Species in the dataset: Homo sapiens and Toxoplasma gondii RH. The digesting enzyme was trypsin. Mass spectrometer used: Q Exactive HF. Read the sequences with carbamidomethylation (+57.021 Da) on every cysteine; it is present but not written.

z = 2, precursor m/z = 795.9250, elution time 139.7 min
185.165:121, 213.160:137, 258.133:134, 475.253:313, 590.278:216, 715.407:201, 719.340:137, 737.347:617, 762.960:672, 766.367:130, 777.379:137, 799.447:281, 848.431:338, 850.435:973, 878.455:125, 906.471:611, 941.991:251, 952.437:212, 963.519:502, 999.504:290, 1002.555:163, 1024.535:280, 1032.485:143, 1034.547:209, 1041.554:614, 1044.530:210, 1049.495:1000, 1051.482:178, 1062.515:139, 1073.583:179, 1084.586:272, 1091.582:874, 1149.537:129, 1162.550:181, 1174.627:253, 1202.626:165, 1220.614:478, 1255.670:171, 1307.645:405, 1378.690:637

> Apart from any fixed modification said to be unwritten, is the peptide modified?
No, none.

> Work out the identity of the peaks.
475.253 is y5, 590.278 is y6 +D, 737.347 is y7 +F, 850.435 is y8 +L, 963.519 is y9 +I, 1034.547 is y10 +A, 1091.582 is y11 +G, 1220.614 is y12 +E, 1307.645 is y13 +S, 1378.690 is y14 +A, 213.160 is b2 +VL, 719.340 is y7-18, 1073.583 is y11-18, 1202.626 is y12-18, 185.165 is a2

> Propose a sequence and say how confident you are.
VLASEGAILFDGAAEK (very high)

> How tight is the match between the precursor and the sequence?
The mass error is +3.4 ppm, as the calculated m/z is 795.9223.

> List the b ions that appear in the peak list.
b2.